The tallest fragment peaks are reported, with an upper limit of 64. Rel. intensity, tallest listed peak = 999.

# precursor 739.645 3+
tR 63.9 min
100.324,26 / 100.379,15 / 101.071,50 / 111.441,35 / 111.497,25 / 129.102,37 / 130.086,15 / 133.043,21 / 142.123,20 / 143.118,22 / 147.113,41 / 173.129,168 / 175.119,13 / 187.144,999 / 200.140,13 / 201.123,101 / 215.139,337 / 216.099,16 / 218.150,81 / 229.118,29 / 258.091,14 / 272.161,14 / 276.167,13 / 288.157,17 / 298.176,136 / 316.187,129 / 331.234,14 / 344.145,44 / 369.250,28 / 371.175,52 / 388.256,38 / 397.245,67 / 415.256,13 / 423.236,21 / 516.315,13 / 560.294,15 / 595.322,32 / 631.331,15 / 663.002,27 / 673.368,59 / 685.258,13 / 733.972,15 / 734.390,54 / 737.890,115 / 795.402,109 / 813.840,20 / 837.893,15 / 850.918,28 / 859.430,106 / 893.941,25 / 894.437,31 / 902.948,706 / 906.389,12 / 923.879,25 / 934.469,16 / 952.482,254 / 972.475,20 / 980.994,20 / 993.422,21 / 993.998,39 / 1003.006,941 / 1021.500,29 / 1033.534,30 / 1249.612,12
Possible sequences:
#1 C[Carbamidomethyl]PIGYSGLSC[Carbamidomethyl]ESC[Carbamidomethyl]DAHFTR (fairly confident, 90%)
Modifications: carbamidomethylation on C1, carbamidomethylation on C10 and carbamidomethylation on C13
Molecular formula: C91H137N27O32S3
Monoisotopic mass: 2215.9085 Da
Intensity explained: 5%
Species: Mus musculus
Measured neutral mass: 2215.913 Da
Stretches of unproven order: C1-P2, G4-Y5, S6-E11, C13-D14
Fragment ions: 175.119 y1; 276.167 y2; 423.236 y3; 560.294 y4; 631.331 y5; 906.389 y7; 993.422 y8; 813.840 y14^2; 923.879 y16^2; 258.091 b2; 371.175 b3; 133.043 a1; 733.972 precursor-NH3^3
Probably mixed in: TITVSQDEGVRPSTTMQGLAK (3+, m/z 740.38): 147.113 y1; 215.139 b2; 218.150 y2; 316.187 b3; 331.234 y3; 388.256 y4; 415.256 b4; 516.315 y5; 1033.534 y10

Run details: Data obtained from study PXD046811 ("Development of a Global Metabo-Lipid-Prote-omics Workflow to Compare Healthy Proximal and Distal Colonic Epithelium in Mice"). Material from Mus musculus was analysed. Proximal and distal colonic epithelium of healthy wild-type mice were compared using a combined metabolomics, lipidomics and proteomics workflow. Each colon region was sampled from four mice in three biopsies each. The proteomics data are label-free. The sample: genotype: wild type; health: healthy. Protein digestion was performed with trypsin. Run on Q Exactive HF-X, fragmented with HCD.